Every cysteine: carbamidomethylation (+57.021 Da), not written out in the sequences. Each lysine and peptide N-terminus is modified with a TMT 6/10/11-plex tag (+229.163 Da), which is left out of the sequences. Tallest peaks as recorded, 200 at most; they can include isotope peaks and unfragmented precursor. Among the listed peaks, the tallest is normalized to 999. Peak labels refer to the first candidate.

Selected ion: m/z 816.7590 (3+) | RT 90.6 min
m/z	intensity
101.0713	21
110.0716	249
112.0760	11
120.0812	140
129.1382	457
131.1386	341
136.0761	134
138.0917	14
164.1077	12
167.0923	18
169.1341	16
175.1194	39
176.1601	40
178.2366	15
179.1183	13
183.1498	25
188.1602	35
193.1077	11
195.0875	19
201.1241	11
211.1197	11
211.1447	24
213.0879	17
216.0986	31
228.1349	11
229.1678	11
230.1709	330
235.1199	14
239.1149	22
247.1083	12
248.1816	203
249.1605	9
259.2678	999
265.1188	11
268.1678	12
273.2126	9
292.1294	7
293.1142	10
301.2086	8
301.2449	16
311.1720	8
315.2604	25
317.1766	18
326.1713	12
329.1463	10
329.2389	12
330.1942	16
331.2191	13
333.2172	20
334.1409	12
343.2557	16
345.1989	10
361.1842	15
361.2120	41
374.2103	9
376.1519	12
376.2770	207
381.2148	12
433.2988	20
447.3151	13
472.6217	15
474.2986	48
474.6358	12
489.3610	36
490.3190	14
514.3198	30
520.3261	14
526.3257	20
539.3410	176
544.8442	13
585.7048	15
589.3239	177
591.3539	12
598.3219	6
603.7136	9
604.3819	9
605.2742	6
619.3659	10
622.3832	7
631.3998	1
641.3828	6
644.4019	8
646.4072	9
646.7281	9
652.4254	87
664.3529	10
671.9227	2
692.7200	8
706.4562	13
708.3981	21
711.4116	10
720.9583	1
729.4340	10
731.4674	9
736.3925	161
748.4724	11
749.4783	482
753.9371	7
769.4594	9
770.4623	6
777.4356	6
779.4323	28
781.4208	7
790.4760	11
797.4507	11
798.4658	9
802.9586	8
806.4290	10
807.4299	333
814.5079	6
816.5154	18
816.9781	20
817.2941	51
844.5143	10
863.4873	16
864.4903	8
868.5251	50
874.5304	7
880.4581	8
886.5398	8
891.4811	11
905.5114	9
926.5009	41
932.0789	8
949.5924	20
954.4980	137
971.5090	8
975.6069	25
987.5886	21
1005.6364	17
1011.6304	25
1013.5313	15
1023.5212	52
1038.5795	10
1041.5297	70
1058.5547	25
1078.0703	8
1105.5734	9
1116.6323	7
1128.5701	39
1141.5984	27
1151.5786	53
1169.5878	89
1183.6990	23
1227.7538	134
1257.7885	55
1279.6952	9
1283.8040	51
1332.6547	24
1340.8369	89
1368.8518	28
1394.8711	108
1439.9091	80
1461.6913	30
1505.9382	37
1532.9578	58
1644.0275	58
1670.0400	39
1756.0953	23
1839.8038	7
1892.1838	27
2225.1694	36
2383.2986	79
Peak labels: y1+ +K at 376.2770 | y2+ +Y at 539.3410 | y3+ +L at 652.4254 | y4+ +P at 749.4783 | y5+ +H at 886.5398 | y6+ +T at 987.5886 | y7+ +E at 1116.6323 | y8+ +Y at 1279.6952 | b1+ +M at 361.2120 | b2+ +L at 474.2986 | b3+ +D at 589.3239 | b4+ +F at 736.3925 | b5+ +A at 807.4299 | b6+ +F at 954.4980 | b7+ +S at 1041.5297 | b8+ +Q at 1169.5878 | b9+ +Y at 1332.6547 | b10+ +E at 1461.6913 | y4-H2O+ at 731.4674 | b7-H2O+ at 1023.5212 | b8-H2O+ at 1151.5786 | a1+ at 333.2172 | a4+ at 708.3981 | a5+ at 779.4323 | a6+ at 926.5009 | a7+ at 1013.5313 | a8+ at 1141.5984 | PL-CO internal at 183.1498 | TH-CO internal at 211.1197 | PL internal at 211.1447 | SQ internal at 216.0986 | HP internal at 235.1199 | TH internal at 239.1149 | YE-CO internal at 265.1188 | QY internal at 292.1294 | YE internal at 293.1142 | DFA internal at 334.1409 | PLY internal at 374.2103 | imm(Q) at 101.0713 | imm(H) at 110.0716 | imm(F) at 120.0812 | imm(Y) at 136.0761 | cleaved tag at 230.1709 | reporter at 129.1382 | reporter at 131.1386
Leading candidate: MLDFAFSQYETHPLYK
Assignment confidence: secure
Formula: C110[13C]8H172N22[15N]2O30S; Theoretical neutral mass: 2447.2601 Da; Intensity explained: 55%; Protein: D-alanyl-D-alanine carboxypeptidase DacF (dacF, P38422); Protein positions: 272-287; Species: Bacillus subtilis; Precursor neutral mass: 2447.255 Da

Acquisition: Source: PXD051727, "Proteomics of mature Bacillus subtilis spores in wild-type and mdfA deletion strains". The sample derives from Bacillus subtilis PY79. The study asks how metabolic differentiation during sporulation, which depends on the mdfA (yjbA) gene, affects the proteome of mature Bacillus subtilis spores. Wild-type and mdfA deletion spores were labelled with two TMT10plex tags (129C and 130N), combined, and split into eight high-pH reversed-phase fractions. Sample details: strain: PY79; material: mature spores; extract: high pH reversed-phase peptide fraction; fraction: 6. Digested with trypsin. Source instrument: Orbitrap Fusion.